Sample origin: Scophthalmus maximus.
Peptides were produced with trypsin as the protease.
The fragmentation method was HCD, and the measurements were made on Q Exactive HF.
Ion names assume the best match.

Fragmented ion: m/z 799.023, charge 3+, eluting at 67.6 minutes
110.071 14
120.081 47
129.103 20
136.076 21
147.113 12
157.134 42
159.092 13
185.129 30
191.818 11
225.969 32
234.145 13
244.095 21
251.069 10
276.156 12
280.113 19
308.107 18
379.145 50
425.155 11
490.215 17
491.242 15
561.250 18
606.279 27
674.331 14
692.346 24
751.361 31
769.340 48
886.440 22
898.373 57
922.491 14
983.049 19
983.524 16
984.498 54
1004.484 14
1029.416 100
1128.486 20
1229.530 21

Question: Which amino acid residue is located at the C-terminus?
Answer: Lysine, i.e. K.

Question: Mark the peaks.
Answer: y(1) +K (147.113) | y(2) +E (276.156) | y(4) +SQ (491.242) | y(5) +D (606.279) | y(6) +Y (769.340) | y(7) +E (898.373) | y(8) +M (1029.416) | y(9) +V (1128.486) | y(10) +T (1229.530) | b(2) +C(cam)F (308.107) | b(3) +A (379.145) | b(6) +LSL (692.346) | y(1)-H2O (129.103) | b(5)-H2O (561.250) | b(6)-H2O (674.331) | a(2) (280.113) | internal AL-CO (157.134) | internal AL (185.129) | immonium F (120.081) | immonium Y (136.076)

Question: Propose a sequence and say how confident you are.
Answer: C(cam)FALSLISNC(cam)TVMEYDSQEK
Certainty: confident

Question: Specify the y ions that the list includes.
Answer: y1, y2, y4, y5, y6, y7, y8, y9 and y10.

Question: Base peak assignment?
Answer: For m/z 1029.416, the assignment is y(8): the last 8 residues (MEYDSQEK), charge 1+.

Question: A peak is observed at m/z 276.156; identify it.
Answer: The ion observed at m/z 276.156 is y(2). It represents the last 2 residues (EK), charge 1+.

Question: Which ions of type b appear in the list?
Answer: b2, b3 and b6.